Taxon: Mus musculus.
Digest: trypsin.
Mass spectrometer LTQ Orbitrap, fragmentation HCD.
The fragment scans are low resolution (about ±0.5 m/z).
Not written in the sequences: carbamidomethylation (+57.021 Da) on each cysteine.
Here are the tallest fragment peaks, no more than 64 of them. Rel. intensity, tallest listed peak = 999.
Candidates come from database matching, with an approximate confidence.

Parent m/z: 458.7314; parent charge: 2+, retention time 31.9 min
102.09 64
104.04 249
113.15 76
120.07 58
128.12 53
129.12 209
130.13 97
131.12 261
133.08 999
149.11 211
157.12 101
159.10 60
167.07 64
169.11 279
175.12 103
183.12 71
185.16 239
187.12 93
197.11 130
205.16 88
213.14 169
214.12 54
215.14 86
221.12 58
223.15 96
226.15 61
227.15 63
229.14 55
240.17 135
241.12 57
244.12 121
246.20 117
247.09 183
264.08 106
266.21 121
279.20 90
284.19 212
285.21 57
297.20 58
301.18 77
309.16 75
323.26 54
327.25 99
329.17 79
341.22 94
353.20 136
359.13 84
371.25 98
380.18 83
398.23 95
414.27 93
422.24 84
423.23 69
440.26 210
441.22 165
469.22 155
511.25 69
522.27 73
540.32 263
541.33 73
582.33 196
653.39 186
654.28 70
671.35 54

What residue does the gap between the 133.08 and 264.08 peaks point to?
Gap: 131.00 | Match: methionine (M) | Residue mass: 131.04

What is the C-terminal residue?
Asparagine, N.

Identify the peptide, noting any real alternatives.
IPAASAAAMN
Est. probability: 98%
Could also be: none in contention

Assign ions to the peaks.
104.04 → immonium M
133.08 → y(1)
183.12 → a(2)
247.09 → y(2)-NH3
264.08 → y(2)
353.20 → b(4)
422.24 → b(5)-H2O
440.26 → b(5)
511.25 → b(6)
582.33 → b(7)
653.39 → b(8)
654.28 → b(8) M+1

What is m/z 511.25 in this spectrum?
The m/z 511.25 peak is b(6), meaning the first 6 residues (IPAASA), charge 1+.

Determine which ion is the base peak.
You are looking at y(1) at m/z 133.08, which corresponds to the last residue (N), charge 1+.

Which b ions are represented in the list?
b4, b5, b6, b7 and b8.

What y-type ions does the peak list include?
y1 and y2.